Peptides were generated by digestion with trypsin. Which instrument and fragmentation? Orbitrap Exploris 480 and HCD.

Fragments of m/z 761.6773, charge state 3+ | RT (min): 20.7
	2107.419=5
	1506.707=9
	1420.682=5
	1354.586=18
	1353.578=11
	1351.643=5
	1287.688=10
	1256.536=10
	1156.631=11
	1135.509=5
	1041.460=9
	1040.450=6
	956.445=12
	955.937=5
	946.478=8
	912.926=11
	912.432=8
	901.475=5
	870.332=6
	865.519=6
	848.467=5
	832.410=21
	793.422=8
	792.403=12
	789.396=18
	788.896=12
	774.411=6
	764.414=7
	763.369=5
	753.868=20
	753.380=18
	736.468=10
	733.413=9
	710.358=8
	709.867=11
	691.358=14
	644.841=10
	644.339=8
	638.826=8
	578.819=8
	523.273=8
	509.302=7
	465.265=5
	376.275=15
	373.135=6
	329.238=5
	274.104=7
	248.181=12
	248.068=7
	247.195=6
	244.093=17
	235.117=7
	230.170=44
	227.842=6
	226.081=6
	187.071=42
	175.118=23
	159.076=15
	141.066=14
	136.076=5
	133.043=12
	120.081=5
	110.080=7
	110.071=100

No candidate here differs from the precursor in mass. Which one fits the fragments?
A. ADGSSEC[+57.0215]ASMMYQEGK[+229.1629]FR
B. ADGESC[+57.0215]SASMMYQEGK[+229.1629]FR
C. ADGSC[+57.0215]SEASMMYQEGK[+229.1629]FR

Answer: B
Matched b and y ions: 12 for A, 16 for B and 12 for C.

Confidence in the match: highly likely
Identified fragments:
| m/z | ion |
|---|---|
| 230.170 | intact tag |
| 187.071 | b2 |
| 175.118 | y1 |
| 832.410 | y12^2+ |
| 753.380 | y10^2+ |
| 789.396 | y11^2+ 13C |
| 244.093 | b3 |
| 159.076 | a2 |
| 788.896 | y11^2+ |
| 956.445 | y14^2+ 13C |
| 133.043 | imm(C(cam)) |
| 709.867 | y9^2+ |
| 1156.631 | y7 |
| 912.926 | y13^2+ 13C |
| 1287.688 | y8 |
| 644.841 | y8^2+ 13C |
| 736.468 | y4 |
| 578.819 | y7^2+ |
| 912.432 | y13^2+ |
| 644.339 | y8^2+ |
| 274.104 | int. GES |
| 865.519 | y5 |
| 1040.450 | y16-NH3^2+ |
| 373.135 | b4 |
| 226.081 | b3-H2O |
| 955.937 | y14^2+ |
| 120.081 | imm(F) |
| 136.076 | imm(Y) |